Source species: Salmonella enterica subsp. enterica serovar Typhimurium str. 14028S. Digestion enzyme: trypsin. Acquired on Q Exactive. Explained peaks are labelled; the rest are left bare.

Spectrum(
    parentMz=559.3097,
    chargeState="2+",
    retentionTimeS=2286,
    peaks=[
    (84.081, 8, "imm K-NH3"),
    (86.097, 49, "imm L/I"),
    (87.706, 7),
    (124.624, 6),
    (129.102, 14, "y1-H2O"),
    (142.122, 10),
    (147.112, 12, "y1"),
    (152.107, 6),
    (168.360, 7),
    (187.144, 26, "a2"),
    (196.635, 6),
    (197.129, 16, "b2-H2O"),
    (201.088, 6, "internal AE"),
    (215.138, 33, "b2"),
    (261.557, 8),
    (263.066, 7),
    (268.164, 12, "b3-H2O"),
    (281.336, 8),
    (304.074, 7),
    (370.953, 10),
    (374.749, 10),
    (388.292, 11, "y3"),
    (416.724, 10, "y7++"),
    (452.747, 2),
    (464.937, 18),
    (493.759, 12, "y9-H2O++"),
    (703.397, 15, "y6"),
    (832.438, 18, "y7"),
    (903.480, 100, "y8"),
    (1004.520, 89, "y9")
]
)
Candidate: LTAEEADKIK
Certainty: 99%
Not ruled out: none in contention
Error: +2.0 ppm | Intensity explained: 79% | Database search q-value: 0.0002